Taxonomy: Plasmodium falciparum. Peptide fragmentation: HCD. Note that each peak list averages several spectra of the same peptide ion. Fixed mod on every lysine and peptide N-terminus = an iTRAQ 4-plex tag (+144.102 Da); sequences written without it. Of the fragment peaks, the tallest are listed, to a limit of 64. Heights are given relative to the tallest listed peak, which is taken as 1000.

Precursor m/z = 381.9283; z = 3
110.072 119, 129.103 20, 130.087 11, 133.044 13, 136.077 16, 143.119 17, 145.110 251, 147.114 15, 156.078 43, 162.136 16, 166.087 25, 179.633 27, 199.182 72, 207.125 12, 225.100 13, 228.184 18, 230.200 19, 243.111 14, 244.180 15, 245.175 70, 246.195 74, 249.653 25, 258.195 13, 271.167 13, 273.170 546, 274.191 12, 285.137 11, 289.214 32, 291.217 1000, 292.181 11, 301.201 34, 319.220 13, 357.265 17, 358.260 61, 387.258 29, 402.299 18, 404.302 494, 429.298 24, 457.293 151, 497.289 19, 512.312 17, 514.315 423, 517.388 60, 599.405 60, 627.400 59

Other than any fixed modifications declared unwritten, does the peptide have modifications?
No modifications to list.

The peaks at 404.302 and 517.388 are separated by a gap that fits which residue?
Gap: 113.086 | Match: leucine or isoleucine (L/I) | Residue mass: 113.084

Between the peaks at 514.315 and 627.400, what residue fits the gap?
The distance between the peaks is 113.085, which fits the residue mass of leucine or isoleucine (L/I), 113.084.

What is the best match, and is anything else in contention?
QIAGLLIK - 0.99

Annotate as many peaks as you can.
291.217 -> y1; 404.302 -> y2; 517.388 -> y3; 273.170 -> b1; 457.293 -> b3; 514.315 -> b4; 627.400 -> b5; 274.191 -> y1-NH3; 497.289 -> b4-NH3; 245.175 -> a1; 358.260 -> a2; 429.298 -> a3; 599.405 -> a5; 145.110 -> tag ion

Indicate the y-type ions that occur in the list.
y1, y2 and y3.

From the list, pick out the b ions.
b1, b3, b4 and b5.

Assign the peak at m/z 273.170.
Ion b1 is the peak at m/z 273.170: the first residue (Q), charge 1+.